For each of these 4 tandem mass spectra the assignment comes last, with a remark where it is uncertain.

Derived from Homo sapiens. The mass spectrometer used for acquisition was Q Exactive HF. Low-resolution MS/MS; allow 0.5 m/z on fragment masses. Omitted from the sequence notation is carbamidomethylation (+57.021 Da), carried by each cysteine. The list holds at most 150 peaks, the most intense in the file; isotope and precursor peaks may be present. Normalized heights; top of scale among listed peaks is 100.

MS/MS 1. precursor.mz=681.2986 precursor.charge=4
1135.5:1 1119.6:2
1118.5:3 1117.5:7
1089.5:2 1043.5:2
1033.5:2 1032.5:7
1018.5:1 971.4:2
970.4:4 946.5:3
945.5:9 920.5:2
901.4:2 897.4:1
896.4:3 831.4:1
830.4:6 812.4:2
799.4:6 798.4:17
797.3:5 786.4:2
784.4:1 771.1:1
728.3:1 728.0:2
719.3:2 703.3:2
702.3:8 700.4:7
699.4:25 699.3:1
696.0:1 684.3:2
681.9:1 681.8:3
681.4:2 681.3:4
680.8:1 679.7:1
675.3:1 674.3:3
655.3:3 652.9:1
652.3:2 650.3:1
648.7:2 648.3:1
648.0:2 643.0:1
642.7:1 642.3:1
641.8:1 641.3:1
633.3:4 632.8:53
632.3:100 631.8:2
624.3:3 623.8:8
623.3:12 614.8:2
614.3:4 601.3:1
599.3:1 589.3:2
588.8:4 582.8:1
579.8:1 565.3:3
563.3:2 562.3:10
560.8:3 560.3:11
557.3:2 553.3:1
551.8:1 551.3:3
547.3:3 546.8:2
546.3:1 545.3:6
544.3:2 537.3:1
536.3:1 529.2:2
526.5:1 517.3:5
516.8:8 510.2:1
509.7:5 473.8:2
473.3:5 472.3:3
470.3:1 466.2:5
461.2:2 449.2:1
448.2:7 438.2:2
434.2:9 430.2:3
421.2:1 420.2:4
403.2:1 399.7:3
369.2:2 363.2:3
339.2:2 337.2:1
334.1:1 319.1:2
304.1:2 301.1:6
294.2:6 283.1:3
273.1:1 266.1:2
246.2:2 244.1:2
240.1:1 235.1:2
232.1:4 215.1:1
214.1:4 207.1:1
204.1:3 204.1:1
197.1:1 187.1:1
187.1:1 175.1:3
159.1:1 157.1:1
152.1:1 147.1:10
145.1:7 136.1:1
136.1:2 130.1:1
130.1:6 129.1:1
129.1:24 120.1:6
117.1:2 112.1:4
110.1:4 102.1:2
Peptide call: AVEKGS[+79.9663]FM[+15.9949]TSDLLEQLM[+15.9949]S[+79.9663]TVESK
Confidence: 30%
Close rivals: AVEKGS[+79.9663]FM[+15.9949]TSDLLEQLM[+15.9949]ST[+79.9663]VESK [25%]; AVEKGSFM[+15.9949]TS[+79.9663]DLLEQLM[+15.9949]S[+79.9663]TVESK [10%]; AVEKGSFM[+15.9949]T[+79.9663]SDLLEQLM[+15.9949]S[+79.9663]TVESK [5%]
Positional isomers that this scan does not fully resolve.
Fragment matches (first sequence):
* 120.1 = Imm-F
* 129.1 = y_1-H2O
* 147.1 = y_1
* 363.2 = y_3
* 545.3 = y_5-H2O
* 546.3 = y_5-H2O isotope
* 632.3 = y_6-H3PO4
* 632.8 = b_12-H3PO4++

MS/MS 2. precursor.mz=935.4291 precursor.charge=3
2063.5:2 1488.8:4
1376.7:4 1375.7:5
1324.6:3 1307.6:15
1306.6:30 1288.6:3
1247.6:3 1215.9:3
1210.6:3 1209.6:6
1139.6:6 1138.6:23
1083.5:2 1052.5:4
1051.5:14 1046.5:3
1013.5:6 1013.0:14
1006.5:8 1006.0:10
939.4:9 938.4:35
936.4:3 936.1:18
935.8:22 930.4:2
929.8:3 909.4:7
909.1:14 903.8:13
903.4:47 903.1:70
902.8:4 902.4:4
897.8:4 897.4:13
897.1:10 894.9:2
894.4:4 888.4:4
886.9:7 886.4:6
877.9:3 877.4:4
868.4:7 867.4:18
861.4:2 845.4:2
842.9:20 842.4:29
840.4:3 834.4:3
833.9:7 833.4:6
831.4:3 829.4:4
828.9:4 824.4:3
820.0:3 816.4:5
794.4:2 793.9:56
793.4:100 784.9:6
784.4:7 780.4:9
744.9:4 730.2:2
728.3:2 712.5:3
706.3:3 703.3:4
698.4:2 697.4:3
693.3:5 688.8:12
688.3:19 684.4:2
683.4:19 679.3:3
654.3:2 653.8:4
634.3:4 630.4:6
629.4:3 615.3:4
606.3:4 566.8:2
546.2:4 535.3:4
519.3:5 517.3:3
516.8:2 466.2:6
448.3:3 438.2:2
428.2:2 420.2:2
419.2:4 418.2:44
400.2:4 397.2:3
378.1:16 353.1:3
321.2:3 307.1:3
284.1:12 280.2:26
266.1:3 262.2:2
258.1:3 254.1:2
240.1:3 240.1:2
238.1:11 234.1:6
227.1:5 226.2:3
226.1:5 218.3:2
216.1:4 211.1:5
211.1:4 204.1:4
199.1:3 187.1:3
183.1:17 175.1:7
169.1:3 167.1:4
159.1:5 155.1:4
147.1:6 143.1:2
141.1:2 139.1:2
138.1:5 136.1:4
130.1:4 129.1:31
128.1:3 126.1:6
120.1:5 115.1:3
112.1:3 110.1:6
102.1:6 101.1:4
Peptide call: no reliable match

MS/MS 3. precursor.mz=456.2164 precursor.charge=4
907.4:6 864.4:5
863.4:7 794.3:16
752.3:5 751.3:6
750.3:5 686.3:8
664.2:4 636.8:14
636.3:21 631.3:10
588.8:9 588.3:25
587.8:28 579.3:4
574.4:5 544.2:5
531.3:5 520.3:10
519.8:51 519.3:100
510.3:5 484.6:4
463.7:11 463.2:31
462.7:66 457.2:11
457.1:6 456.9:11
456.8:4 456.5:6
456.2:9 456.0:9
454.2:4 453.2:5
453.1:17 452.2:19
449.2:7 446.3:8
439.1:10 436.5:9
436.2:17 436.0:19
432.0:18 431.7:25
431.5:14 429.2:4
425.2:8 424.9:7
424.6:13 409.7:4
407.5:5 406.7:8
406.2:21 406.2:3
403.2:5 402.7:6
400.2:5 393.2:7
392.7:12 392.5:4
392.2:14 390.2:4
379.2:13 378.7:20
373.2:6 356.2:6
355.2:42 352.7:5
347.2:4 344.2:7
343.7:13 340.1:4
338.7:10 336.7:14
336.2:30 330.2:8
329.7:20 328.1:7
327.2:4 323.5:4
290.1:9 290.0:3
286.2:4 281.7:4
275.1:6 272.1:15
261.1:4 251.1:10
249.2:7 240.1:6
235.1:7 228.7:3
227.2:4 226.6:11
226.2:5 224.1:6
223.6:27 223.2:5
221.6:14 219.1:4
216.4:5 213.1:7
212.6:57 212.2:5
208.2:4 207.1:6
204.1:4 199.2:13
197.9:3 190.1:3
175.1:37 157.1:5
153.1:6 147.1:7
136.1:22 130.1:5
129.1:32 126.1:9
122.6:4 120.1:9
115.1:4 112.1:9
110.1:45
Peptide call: unassigned

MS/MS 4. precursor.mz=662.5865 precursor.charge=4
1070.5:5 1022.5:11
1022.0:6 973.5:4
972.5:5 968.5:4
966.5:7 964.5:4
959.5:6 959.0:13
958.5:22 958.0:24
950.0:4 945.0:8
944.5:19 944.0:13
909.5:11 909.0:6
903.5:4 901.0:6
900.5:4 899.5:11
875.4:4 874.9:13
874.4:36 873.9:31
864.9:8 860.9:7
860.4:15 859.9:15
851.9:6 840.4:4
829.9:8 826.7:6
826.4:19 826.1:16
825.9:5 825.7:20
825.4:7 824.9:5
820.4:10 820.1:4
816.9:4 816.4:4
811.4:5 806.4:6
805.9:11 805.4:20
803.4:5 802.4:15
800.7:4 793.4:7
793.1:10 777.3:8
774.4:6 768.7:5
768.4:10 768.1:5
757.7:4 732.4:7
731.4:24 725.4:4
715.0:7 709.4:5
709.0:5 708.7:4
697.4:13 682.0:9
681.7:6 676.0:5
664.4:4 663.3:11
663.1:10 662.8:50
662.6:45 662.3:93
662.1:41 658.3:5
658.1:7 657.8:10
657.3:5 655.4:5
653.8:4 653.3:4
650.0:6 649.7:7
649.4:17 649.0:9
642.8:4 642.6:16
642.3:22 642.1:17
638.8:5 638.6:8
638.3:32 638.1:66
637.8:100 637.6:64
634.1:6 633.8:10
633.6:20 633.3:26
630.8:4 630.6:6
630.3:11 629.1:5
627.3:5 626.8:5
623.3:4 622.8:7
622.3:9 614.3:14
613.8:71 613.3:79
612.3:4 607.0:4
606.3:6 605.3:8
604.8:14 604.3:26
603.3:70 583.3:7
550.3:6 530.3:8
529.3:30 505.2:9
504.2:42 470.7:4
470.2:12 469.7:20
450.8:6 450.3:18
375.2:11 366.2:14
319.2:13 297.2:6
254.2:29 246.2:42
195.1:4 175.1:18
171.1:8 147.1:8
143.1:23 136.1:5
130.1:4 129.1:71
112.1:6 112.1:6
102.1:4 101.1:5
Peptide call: no reliable match